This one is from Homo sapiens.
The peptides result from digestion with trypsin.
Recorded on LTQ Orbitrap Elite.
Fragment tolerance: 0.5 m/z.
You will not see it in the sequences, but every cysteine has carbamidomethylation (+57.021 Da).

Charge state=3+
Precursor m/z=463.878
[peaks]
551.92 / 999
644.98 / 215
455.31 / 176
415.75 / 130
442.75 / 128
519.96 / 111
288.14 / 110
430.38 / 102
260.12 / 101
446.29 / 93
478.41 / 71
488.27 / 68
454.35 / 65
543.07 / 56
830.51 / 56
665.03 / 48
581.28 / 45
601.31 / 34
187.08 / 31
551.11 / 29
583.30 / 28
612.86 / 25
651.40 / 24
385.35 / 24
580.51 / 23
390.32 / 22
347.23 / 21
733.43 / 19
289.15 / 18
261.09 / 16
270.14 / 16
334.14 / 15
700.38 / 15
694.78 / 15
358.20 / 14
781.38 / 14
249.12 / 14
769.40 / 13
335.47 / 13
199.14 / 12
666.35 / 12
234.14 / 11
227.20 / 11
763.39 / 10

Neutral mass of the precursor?
Multiplying (m/z − 1.00728) by 3 gives a neutral mass of 1388.612 Da.

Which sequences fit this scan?
1) TWM(+15.99)WWHNFR(+10.01), high, 99%

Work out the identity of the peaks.
y7++ at 551.92; y8++ at 644.98; b2 at 288.14; y8+++ at 430.38; a2 at 260.12; y3 at 446.29; y6++ at 478.41; y4 at 583.30; y5++ at 385.35

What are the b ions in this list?
b2.

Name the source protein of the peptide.
Protein arginine N-methyltransferase 5 (PRMT5, O14744), residues 185 to 193.